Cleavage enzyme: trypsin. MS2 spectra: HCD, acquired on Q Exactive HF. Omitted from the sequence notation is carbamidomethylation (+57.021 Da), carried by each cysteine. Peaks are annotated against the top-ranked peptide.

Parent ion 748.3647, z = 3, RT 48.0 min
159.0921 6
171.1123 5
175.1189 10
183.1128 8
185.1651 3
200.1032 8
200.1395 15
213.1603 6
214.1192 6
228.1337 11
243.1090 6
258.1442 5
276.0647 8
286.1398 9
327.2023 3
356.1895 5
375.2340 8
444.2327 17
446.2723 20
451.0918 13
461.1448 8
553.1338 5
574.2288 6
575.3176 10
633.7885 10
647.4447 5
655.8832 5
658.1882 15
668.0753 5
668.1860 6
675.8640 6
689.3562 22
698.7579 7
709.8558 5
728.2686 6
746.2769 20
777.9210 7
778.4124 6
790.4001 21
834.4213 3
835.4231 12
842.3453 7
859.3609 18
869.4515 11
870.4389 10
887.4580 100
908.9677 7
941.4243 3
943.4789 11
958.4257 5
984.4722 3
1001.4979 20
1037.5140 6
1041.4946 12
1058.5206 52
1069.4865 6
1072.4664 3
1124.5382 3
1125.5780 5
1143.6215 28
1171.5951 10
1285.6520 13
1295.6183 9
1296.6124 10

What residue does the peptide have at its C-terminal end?
R (arginine).

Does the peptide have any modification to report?
Modifications to report: none.

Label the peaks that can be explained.
y_1: 175.1189
y_3: 375.2340
y_4: 446.2723
y_5: 575.3176
y_6: 689.3562
y_7: 790.4001
y_8: 887.4580
y_8^2: 444.2327
y_9: 1001.4979
y_10: 1058.5206
y_11: 1171.5951
y_12: 1285.6520
b_3: 286.1398
b_7: 746.2769
b_8: 859.3609
b_9: 958.4257
b_10: 1072.4664
y_8-H2O: 869.4515
y_8-NH3: 870.4389
y_9-NH3: 984.4722
y_10-NH3: 1041.4946
b_7-H2O: 728.2686
a_3: 258.1442
internal GL: 171.1123
internal IV-CO: 185.1651
internal NI-CO: 200.1395
internal IV: 213.1603
internal VN: 214.1192
internal NI: 228.1337
internal CD: 276.0647
internal IVN: 327.2023
internal CDGQ: 461.1448

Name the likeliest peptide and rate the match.
DGLCDGQIVNIGNPTNEASIR
Assignment confidence: confident, 99%